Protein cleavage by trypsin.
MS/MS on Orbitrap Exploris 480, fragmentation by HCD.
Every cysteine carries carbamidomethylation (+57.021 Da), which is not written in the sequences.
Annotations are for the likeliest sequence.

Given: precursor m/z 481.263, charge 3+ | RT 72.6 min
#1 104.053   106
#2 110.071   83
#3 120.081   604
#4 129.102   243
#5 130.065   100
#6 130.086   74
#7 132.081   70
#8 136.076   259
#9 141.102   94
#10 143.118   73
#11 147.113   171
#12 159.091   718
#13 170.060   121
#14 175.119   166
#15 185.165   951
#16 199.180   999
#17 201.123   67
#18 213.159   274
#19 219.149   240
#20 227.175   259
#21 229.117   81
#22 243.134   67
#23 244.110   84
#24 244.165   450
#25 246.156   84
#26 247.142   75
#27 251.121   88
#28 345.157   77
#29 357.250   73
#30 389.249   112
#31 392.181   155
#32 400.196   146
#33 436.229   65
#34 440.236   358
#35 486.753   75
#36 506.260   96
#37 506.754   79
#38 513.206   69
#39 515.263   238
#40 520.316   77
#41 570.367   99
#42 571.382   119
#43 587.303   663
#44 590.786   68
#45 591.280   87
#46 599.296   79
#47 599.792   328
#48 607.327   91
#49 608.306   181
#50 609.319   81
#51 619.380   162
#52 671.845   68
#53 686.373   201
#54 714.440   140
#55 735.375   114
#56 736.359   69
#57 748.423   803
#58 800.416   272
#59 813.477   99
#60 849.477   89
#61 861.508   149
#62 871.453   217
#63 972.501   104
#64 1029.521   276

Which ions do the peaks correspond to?
mz,ion
110.07,immonium H
120.08,immonium F
159.09,immonium W
175.12,y1
199.18,a2
219.15,internal-VF-CO
227.18,b2
244.11,internal-WG
246.16,y2
247.14,internal-VF
345.16,internal-WGT
436.23,y8(2+)
440.24,y4
486.75,y9(2+)
506.26,y10-H2O(2+)
506.75,y10-NH3(2+)
515.26,y10(2+)
587.30,y5
599.30,y11-H2O(2+)
599.79,y11-NH3(2+)
608.31,y11(2+)
686.37,y6
800.42,y7
871.45,y8
972.50,y9
1029.52,y10

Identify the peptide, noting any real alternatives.
LLWGTANVFGHAR
Confidence: secure
Probably mixed in: VIEVYLPK, charge 2, m/z 480.79; its peaks: y1 147.11, b2 213.16, y2 244.17, y3 357.25, y4 520.32, y5 619.38, y6 748.42, y7 861.51